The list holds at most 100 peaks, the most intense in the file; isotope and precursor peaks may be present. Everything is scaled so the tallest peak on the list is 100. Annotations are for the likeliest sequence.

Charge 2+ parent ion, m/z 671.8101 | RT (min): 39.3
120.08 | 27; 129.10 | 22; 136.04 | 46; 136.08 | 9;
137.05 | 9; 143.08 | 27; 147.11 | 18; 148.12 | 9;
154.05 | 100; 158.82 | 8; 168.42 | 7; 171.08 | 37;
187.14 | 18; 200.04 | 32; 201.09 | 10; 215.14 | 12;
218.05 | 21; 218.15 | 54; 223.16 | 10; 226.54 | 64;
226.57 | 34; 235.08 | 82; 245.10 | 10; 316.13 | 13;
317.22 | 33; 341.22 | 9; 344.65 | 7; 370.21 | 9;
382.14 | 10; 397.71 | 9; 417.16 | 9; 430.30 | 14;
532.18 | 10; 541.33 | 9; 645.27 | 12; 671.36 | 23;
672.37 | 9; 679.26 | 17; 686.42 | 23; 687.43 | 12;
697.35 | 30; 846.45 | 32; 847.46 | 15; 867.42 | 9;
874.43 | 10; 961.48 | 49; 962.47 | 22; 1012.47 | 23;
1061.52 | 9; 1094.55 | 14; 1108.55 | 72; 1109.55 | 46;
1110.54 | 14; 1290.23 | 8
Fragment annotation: 120.08 (imm(F)) | 129.10 (y(1)-H2O) | 147.11 (y(1)) | 171.08 (b(2)-CH4SO) | 218.15 (y(2)) | 235.08 (b(2)) | 317.22 (y(3)) | 341.22 (int. QIV) | 370.21 (int. GAQI) | 382.14 (b(3)) | 417.16 (int. C(cam)GAQ) | 430.30 (y(4)) | 541.33 (y(5)-NH3) | 686.42 (y(7)) | 846.45 (y(8)) | 847.46 (y(8) 13C) | 961.48 (y(9)) | 1108.55 (y(10)) | 1109.55 (y(10) 13C)
Potential peptides:
  SM(ox)FDC(cam)GAQIVAK (secure)
Mods: oxidation on M2 and carbamidomethylation on C5 | Theoretical neutral mass: 1341.6057 Da | Share of listed intensity explained: 46% | Cleavages seen: 8 of 11 | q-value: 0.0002 | Protein match: ADP/ATP translocase (FOMPIDRAFT_1022048, S8EI11) | Measured neutral mass: 1341.606 Da | Residues the ladder does not order: S1-M2, G6-Q8

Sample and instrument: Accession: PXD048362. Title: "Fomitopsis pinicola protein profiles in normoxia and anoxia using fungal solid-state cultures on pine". Sample: Fomitopsis pinicola. The peptides come from proteins digested with trypsin. Tandem mass spectra were obtained on Orbitrap Exploris 480.